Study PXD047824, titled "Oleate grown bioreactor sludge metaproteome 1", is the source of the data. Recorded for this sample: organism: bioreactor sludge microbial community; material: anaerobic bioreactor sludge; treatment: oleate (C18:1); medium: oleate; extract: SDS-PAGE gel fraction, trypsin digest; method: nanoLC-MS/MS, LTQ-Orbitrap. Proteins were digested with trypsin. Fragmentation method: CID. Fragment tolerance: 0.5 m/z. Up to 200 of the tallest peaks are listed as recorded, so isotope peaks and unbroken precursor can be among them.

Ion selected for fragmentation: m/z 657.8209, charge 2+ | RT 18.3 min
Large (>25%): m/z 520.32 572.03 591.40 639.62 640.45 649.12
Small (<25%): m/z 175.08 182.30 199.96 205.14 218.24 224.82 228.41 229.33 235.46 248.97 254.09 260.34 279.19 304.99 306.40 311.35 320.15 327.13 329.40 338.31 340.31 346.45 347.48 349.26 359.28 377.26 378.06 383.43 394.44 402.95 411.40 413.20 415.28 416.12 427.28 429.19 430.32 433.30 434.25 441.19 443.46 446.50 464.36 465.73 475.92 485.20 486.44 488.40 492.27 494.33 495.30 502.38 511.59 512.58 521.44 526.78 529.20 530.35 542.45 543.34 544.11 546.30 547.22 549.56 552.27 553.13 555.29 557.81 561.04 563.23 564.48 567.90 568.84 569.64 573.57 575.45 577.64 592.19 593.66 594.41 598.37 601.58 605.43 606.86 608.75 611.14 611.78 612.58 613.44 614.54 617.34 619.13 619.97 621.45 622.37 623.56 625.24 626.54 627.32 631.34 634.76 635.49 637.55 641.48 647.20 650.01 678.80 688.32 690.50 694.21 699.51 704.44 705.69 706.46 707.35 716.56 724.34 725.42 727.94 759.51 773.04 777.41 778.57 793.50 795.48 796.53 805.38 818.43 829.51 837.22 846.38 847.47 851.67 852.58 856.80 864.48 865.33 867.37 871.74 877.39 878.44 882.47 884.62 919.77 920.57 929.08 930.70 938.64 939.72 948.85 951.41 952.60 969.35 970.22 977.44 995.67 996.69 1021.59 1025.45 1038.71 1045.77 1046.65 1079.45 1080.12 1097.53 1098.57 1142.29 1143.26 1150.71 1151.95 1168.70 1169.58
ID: ATM(ox)GSFIASSQAK (99%)
PTMs: oxidation on M3; Molecular formula: C55H91N15O20S; Monoisotopic mass: 1313.6286 Da; Error: -1.0 ppm; Bonds covered: 11 of 12; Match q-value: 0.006; Observed mass: 1313.627 Da; Stretches of unproven order: S10-Q11
Assigned peaks: 649.12 prec-H2O++, 572.03 y11++, 591.40 y6, 520.32 y5, 995.67 y10, 433.30 y4, 851.67 y8, 704.44 y7, 777.41 b8-H2O, 938.64 y9, 795.48 b8, 1168.70 b12, 724.34 b7, 996.69 y10 isotope, 622.37 y12++, 882.47 b9, 1097.53 b11, 864.48 b9-H2O, 796.53 b8 isotope, 951.41 b10-H2O, 521.44 y5 isotope, 218.24 y2, 939.72 y9 isotope, 1079.45 b11-H2O, 359.28 b4-H2O, 778.57 b8-H2O isotope, 320.15 b3, 952.60 b10-H2O isotope, 1098.57 b11 isotope, 1169.58 b12 isotope, 852.58 y8 isotope, 865.33 b9-H2O isotope, 725.42 b7 isotope, 434.25 y4 isotope